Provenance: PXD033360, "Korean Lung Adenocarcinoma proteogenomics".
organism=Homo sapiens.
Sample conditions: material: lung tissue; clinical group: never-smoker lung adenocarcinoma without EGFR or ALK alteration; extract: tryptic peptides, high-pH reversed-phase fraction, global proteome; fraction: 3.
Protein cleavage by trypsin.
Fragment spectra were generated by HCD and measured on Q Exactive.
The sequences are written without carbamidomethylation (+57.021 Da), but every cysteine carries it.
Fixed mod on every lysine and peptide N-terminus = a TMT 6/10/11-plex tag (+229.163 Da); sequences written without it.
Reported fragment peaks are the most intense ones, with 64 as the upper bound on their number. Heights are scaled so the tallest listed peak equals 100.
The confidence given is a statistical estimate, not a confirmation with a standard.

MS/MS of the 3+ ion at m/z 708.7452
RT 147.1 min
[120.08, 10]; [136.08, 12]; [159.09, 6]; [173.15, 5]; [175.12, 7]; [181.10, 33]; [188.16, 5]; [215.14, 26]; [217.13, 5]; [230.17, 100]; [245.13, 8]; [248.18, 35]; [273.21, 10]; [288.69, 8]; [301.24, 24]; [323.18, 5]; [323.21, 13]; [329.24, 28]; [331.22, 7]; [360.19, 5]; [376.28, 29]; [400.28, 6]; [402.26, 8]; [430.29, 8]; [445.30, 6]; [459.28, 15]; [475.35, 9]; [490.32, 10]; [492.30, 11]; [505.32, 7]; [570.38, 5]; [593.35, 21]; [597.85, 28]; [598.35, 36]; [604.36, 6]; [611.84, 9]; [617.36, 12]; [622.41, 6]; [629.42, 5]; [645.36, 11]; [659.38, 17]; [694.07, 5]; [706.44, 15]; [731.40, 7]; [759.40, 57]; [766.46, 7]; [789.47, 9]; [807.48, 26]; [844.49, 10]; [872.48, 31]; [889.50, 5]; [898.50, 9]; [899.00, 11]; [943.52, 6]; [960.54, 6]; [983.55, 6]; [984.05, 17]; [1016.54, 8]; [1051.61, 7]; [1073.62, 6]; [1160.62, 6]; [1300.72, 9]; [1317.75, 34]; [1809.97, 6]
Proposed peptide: VYTLTPFLANNREK
Assignment confidence: 0.99
Monoisotopic mass: 2123.2145 Da
Error: -0.3 ppm
Share of listed intensity explained: 47%
Backbone bonds with an ion: 10 of 13
Protein match: Beta-arrestin-1 (ARRB1, P49407)
Taxon: Homo sapiens
Neutral mass: 2123.214 Da
Matched peaks: 120.08 [F immonium]; 136.08 [Y immonium]; 230.17 [whole tag]; 301.24 [a1]; 329.24 [b1]; 376.28 [y1]; 492.30 [b2]; 505.32 [y2]; 593.35 [b3]; 659.38 [y9^2+]; 706.44 [b4]; 789.47 [b5-H2O]; 807.48 [b5]; 872.48 [y5-NH3]; 889.50 [y5]; 898.50 [y13^2+]; 899.00 [y13^2+ 13C]; 943.52 [y6-NH3]; 960.54 [y6]; 1051.61 [b7]; 1073.62 [y7]; 1300.72 [y9-NH3]; 1317.75 [y9]